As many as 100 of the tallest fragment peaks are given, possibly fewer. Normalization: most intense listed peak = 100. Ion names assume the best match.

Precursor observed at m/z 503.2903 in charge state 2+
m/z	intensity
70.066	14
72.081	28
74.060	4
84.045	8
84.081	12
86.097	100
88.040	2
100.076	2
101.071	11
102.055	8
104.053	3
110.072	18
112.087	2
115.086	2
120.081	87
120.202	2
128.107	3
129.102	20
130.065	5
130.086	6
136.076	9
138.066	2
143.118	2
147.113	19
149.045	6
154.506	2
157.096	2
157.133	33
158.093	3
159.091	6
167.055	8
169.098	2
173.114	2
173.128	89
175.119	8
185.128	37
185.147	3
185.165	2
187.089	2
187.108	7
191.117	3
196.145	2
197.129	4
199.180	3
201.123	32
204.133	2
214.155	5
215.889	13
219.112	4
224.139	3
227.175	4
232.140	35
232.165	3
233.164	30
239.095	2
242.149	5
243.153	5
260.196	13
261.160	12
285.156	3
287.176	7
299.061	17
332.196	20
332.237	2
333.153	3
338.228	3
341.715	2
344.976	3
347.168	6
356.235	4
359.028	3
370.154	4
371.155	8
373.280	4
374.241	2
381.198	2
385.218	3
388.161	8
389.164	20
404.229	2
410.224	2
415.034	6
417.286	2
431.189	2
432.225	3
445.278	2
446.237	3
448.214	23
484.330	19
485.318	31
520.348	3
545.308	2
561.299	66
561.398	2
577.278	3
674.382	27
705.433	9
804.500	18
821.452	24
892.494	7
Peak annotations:
  175.119 y1
  232.140 y2
  347.168 y3
  448.214 y4
  561.299 y5
  674.382 y6
  821.452 y7
  892.494 y8
  185.128 b2
  332.196 b3
  445.278 b4
  158.093 y1-NH3
  431.189 y4-NH3
  157.133 a2
  417.286 a4
  191.117 int. AF-CO
  199.180 int. IL-CO
  219.112 int. AF
  227.175 int. IL
  233.164 int. FI-CO
  261.160 int. FI
  374.241 int. FIL
  74.060 T immonium
  86.097 L/I immonium
  88.040 D immonium
  112.087 R-NH3 immonium
  120.081 F immonium
Best hit: LAFILTDGR
Match probability: 99%
Alternatives: none
Modified residues: none
Share of listed intensity explained: 48%
Bonds covered: 8 of 8
Precursor neutral mass: 1004.566 Da
Stretches of unproven order: none

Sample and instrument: Peptides were produced with trypsin as the protease. Instrument: Q Exactive HF-X; fragmentation: HCD.